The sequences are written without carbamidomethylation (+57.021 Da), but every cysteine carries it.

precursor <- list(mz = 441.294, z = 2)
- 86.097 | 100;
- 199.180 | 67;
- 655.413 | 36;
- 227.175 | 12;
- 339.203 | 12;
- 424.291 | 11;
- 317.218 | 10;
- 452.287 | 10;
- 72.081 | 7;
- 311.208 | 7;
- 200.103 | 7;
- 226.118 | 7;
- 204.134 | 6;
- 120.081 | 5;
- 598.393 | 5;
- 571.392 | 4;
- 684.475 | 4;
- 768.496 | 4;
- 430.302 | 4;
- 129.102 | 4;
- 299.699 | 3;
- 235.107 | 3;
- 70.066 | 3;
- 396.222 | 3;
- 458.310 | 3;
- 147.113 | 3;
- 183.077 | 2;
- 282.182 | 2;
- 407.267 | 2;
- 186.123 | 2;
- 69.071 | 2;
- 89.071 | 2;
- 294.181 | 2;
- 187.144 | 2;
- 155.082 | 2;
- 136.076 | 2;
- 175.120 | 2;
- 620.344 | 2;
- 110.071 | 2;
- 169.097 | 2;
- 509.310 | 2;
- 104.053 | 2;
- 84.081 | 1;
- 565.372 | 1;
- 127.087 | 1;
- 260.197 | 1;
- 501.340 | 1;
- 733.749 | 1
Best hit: IIGPALIGK [99%]
Molecular formula: C42H76N10O10 | Calculated mass: 880.5746 Da | Matched intensity: 82% | Bond coverage: 8 of 8 | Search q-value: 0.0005 | Stretches of unproven order: none
Explained peaks: P immonium (70.066); K-NH3 immonium (84.081); L/I immonium (86.097); internal GP-CO (127.087); y1-H2O (129.102); y1 (147.113); internal GP (155.082); internal PA (169.097); y2-H2O (186.123); a2 (199.180); y2 (204.134); internal GPA (226.118); b2 (227.175); internal PAL (282.182); y6 2+ (299.699); y3 (317.218); internal IGPA (339.203); a5 (424.291); y4 (430.302); b5 (452.287); y5 (501.340); b6 (565.372); y6 (598.393); y7 (655.413); y8 (768.496)

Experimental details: The sample was digested using trypsin. Recorded on Q Exactive HF.